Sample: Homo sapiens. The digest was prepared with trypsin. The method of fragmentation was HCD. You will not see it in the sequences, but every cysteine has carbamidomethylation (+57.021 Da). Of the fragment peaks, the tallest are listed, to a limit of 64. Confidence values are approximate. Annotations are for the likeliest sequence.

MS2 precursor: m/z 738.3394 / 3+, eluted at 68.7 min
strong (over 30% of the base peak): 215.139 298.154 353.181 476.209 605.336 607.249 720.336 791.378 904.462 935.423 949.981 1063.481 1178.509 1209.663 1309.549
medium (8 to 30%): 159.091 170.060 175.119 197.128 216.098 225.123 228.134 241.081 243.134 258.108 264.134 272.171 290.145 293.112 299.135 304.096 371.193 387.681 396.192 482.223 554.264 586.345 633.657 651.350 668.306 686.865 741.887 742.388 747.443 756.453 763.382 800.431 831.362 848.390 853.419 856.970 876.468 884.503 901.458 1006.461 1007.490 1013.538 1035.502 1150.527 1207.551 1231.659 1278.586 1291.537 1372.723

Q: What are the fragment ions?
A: y1 175.119 | y2 290.145 | y4 476.209 | y5 607.249 | y7 848.390 | y8 935.423 | y9 1006.461 | y10 1063.481 | y11 1178.509 | y12 1309.549 | b7 720.336 | b8 791.378 | b8²⁺ 396.192 | b9 904.462 | b10 1035.502 | b11 1150.527 | b12 1207.551 | b13 1278.586 | y7-NH3 831.362 | y12-H2O 1291.537 | b8-NH3²⁺ 387.681 | a8 763.382 | a9 876.468 | internal SQ 216.098 | internal MDG 304.096

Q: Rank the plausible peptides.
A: YRGTAGNALMDGASQLMGEN[+0.9840]R
Probability: 0.99
Lower-ranked matches: none in contention

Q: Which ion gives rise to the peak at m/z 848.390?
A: Identity of m/z 848.390: y7 - the last 7 residues (QLMGENR), charge 1+.